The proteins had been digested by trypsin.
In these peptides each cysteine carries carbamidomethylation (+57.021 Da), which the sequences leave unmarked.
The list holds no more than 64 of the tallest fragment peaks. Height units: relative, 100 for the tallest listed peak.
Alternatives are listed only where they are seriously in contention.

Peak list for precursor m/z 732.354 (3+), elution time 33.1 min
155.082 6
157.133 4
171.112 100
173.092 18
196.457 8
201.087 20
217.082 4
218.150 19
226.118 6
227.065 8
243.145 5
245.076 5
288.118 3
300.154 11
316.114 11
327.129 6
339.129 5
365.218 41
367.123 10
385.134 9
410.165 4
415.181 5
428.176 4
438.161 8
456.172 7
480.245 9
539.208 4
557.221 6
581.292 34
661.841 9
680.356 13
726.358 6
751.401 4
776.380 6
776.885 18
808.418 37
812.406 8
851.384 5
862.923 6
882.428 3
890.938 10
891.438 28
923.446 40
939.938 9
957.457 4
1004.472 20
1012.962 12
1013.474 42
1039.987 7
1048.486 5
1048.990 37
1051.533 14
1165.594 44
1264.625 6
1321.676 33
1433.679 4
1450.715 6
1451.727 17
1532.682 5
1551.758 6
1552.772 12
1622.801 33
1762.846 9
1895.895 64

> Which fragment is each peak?
218.150  y_2
365.218  y_3
480.245  y_4
581.292  y_5
680.356  y_6
751.401  y_7
808.418  y_8
923.446  y_9
1051.533  y_10
1165.594  y_11
1321.676  y_13
1450.715  y_14
1551.758  y_15
776.380  y_15 2+
1622.801  y_16
890.938  y_18 2+
1895.895  y_19
1012.962  y_20 2+
1048.486  y_21 2+
171.112  b_2
300.154  b_3
415.181  b_4
1433.679  y_14-NH3
1762.846  y_18-H2O
882.428  y_18-NH3 2+
939.938  y_19-NH3 2+
1039.987  y_21-NH3 2+
726.358  parent-H2O 3+
155.082  int(TA-H2O)
173.092  int(TA)
201.087  int(AE)
217.082  int(TD)
227.065  int(ED-H2O)
243.145  int(NK)
245.076  int(ED)
288.118  int(TEG)
316.114  int(AED)

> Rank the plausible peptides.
{"VAEDGTATEGVNKDGAVTDFAK": "99%"}

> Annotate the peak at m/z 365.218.
That's y_3 at m/z 365.218, in other words the last 3 residues (FAK), charge 1+.

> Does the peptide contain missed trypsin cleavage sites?
Missed after K13; count 1.

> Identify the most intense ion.
The identity of the m/z 171.112 peak is b_2: the first 2 residues (VA), charge 1+.

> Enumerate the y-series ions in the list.
y2, y3, y4, y5, y6, y7, y8, y9, y10, y11, y13, y14, y15, y16, y18, y19, y20 and y21.